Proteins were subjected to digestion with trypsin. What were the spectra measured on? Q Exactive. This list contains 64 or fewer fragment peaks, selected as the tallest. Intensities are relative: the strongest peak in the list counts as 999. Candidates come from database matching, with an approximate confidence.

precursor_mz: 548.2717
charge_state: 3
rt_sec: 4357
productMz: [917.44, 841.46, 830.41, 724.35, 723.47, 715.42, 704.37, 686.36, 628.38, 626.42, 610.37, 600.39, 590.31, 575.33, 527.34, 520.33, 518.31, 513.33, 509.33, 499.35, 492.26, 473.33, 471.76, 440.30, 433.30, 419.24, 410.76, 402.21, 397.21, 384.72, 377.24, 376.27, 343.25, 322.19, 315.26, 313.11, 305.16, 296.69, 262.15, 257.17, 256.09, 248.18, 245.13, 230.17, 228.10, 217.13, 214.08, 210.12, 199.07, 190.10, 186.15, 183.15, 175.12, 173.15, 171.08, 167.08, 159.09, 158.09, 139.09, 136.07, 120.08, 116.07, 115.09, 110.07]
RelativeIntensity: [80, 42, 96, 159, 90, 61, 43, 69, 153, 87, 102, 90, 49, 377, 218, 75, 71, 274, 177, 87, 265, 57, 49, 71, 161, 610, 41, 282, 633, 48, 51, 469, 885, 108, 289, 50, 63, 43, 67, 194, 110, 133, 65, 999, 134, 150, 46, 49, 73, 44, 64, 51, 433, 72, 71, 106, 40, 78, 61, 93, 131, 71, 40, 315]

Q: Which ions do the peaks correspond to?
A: y1 +R 175.12; y2 +F 322.19; y3 +P 419.24; y3++ 210.12; y4 +V 518.31; y5 +G 575.33; y6 +E 704.37; b1 +(tmt)-L 343.25; b2 +P 440.30; b3 +S 527.34; b4 +T 628.38; b5 +S 715.42; y1-NH3 158.09; y2-NH3 305.16; y3-NH3 402.21; y6-H2O 686.36; y8-H3PO4 830.41; y9-H3PO4 917.44; b3-H2O 509.33; b4-H2O 610.37; b7-H3PO4 841.46; a1 315.26; a3 499.35; a4 600.39; PF-CO internal 217.13; PF internal 245.13; imm. F 120.08; whole tag 230.17

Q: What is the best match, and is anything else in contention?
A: {"(tmt)-LPSTSGS(ph)EGVPFR": 0.95}

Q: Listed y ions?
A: y1, y2, y3, y4, y5 and y6.

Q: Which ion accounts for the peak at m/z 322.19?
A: m/z 322.19 is labelled y2, which refers to the last 2 residues (FR), charge 1+.

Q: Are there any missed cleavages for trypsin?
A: Missed cleavages: none.